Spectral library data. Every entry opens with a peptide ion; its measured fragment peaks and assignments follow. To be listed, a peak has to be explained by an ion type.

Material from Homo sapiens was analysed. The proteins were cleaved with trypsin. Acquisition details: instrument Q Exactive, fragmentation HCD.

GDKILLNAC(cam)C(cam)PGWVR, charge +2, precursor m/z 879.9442
175.12; 0.10 y1,
283.14; 0.29 b3-H2O,
301.15; 0.22 b3,
396.22; 0.33 b4-H2O,
414.23; 0.59 b4,
499.32; 0.10 a5,
527.32; 0.27 b5,
614.34; 0.13 y5,
640.40; 0.10 b6,
774.38; 0.09 y6,
1005.44; 0.37 y8,
1119.48; 1.00 y9,
1232.57; 0.95 y10,
1345.65; 0.98 y11,
1458.73; 0.22 y12
Probability correct: 99%

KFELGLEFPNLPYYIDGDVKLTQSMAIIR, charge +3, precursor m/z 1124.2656
261.12; 0.22 internal PY,
288.20; 0.36 y2,
325.19; 0.24 internal PNL,
387.20; 0.12 b3-H2O,
405.21; 0.18 b3,
424.18; 0.30 internal PYY,
580.84; 0.12 y10++,
581.35; 0.13 y10++ isotope,
630.38; 0.22 y11++,
652.30; 0.12 internal PYYID,
688.40; 0.43 b6,
690.39; 0.26 y6,
817.45; 0.53 b7,
901.48; 0.73 y8-H2O,
919.51; 0.83 y8,
964.52; 0.65 b8,
1032.59; 1.00 y9,
1042.05; 0.84 y18++,
1098.59; 0.25 y19++,
1160.67; 0.51 y10,
1175.60; 0.38 b10,
1204.14; 0.82 y21++,
1259.75; 0.47 y11,
1277.68; 0.48 y22++,
1288.69; 0.77 b11,
1342.20; 0.20 y23++,
1427.25; 0.19 y25++,
1431.79; 0.65 y13,
1546.83; 0.79 y14,
1659.91; 0.39 y15,
2083.09; 0.53 y18
Probability correct: 99%

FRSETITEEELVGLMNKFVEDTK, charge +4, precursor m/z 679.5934
203.10; 0.23 internal ET-CO,
215.14; 0.19 internal TI,
231.10; 0.40 internal ET,
241.08; 0.32 internal EE-H2O,
248.16; 0.95 y2,
259.09; 0.39 internal EE,
363.19; 0.25 y3,
492.23; 0.29 y4,
520.25; 0.35 b4,
591.30; 0.23 y5,
593.31; 0.20 a5,
603.27; 0.31 b10-NH3++,
621.30; 1.00 b5,
641.33; 0.71 y11++,
690.86; 0.59 y12++,
706.39; 0.44 a6,
734.38; 1.00 b6,
738.37; 0.35 y6,
747.40; 0.32 y13++,
811.93; 0.20 y14++,
817.43; 0.39 b7-H2O,
835.43; 0.43 b7,
876.45; 0.33 y15++,
964.48; 0.53 b8,
980.51; 0.35 y8,
1093.52; 0.31 b9,
1111.54; 0.33 y9,
1222.56; 0.41 b10,
1281.65; 0.62 y11
Probability correct: 99%

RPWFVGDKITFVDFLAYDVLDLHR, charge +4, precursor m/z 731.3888
221.13; 0.25 internal TF-CO,
231.11; 0.19 internal TF-H2O,
235.11; 0.19 internal AY,
249.12; 0.49 internal TF,
263.10; 0.24 internal DF,
279.10; 0.21 internal YD,
312.18; 0.18 y2,
350.14; 0.15 internal AYD,
425.26; 0.65 y3,
540.29; 0.73 y4,
587.32; 0.34 b4,
653.37; 0.94 y5,
674.36; 0.26 b11++,
686.38; 0.43 b5,
723.89; 0.16 b12++,
752.44; 0.73 y6,
781.41; 0.98 b13++,
854.95; 0.30 b14++,
858.42; 0.50 b7,
867.47; 1.00 y7,
903.47; 0.21 y15-H2O++,
986.52; 0.18 b8,
1030.53; 0.90 y8,
1099.60; 0.16 b9,
1101.57; 0.78 y9,
1214.64; 0.16 y10
Probability correct: 99%